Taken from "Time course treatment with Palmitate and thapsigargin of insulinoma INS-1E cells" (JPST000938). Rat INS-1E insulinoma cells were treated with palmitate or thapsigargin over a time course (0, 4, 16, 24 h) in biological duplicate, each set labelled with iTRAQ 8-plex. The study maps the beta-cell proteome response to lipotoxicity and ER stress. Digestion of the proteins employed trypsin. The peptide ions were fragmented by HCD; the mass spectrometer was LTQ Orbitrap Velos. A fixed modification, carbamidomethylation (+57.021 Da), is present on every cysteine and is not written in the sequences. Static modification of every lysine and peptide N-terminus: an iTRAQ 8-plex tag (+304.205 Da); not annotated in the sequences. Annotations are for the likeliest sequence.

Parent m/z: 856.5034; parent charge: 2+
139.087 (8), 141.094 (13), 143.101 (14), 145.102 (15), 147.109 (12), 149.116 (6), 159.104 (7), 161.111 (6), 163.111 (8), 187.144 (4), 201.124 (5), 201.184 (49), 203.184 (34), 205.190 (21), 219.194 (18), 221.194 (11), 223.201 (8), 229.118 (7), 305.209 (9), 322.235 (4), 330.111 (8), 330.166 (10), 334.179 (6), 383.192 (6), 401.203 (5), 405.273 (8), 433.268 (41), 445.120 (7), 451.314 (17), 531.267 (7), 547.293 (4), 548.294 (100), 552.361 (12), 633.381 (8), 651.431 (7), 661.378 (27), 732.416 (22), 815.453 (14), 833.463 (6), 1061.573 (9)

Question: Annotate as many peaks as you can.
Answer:
  548.294 b2+
  433.268 b1+
  661.378 b3+
  732.416 b4+
  451.314 y1+
  815.453 b5-H2O+
  552.361 y2+
  330.166 internal TLD
  305.209 whole tag
  1061.573 b7+
  633.381 a3+
  405.273 a1+
  651.431 y3+
  531.267 b2-NH3+
  229.118 internal DL
  833.463 b5+
  401.203 internal DLAT
  201.124 internal VT

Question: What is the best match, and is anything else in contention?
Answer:
1. QDLATLDVTK - secure